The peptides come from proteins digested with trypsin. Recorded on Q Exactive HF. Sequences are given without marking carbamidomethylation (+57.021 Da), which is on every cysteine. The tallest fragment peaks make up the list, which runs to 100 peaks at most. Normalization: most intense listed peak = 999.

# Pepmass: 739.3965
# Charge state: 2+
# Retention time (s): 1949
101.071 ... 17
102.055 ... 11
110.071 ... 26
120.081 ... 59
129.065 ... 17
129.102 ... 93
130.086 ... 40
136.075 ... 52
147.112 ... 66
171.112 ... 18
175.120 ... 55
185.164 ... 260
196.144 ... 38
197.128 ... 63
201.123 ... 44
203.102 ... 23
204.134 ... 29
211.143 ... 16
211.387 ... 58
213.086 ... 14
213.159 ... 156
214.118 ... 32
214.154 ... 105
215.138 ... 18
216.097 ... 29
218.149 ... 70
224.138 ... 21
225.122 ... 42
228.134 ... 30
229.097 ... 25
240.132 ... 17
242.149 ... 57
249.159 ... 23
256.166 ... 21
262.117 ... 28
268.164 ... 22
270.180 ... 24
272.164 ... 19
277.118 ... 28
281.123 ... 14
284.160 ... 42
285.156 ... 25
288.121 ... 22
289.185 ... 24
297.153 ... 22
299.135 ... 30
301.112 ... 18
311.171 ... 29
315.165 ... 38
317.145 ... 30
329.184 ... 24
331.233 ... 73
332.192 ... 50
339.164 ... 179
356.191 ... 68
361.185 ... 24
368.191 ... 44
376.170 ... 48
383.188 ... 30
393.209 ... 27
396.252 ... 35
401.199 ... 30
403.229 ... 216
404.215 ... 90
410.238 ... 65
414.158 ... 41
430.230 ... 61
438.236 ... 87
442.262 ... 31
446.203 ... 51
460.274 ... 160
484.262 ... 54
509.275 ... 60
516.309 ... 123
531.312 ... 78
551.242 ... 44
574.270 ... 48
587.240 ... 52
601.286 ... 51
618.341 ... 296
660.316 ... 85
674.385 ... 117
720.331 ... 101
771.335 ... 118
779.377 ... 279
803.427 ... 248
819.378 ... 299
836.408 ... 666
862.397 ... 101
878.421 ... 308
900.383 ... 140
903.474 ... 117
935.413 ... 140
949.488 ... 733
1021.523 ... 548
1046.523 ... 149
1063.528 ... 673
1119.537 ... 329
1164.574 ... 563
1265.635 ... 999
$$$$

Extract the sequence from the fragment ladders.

The precursor has m/z 739.3965 and charge 2+, which gives a neutral mass of 1476.778 Da.

The y-ion series, read from the C-terminus, with a start of 19.018 (water plus a proton):
y1 147.112: +128.094 = K
y2 218.149: +71.037 = A
y3 331.233: +113.084 = L/I
y4 460.274: +129.041 = E
y5 531.312: +71.038 = A
y6 618.341: +87.029 = S
y(n) 836.408: +218.067 = maybe A + M(+15.99), or M + S; order not shown
y(n) 949.488: +113.080 = L/I
y(n) 1063.528: +114.040 = N
y(n) 1164.574: +101.046 = T
y(n) 1265.635: +101.061 = T
Delta (MH+ - last y): 212.15 = maybe L/I + V; order not shown

Partial sequence: (212.15 Da)TTNL(218.067 Da)SAELAK. Any L could be I.

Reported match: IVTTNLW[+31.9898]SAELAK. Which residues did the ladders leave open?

The gap of 212.15 is IV, calculated 212.152.
The gap of 218.067 is W[+31.9898], calculated 218.069.
Peptide mass: 1476.782 Da (calculated).

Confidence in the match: 0.90
Identified fragments: 1265.635: y11; 949.488: y8; 1063.528: y9; 836.408: y7; 1164.574: y10; 819.378: y7-NH3; 618.341: y6; 185.164: a2; 460.274: y4; 213.159: b2; 1046.523: y9-NH3; 129.102: y1-H2O; 531.312: y5; 331.233: y3; 218.149: y2; 147.112: y1; 430.230: internal TTNL; 446.203: internal NLW[+31.9898]; 201.123: y2-NH3; 130.086: y1-NH3; 442.262: y4-H2O; 401.199: internal SAEL; 317.145: internal TTN; 299.135: internal TTN-H2O; 228.134: internal NL; 216.097: internal TN; 203.102: internal TT; 102.055: imm. E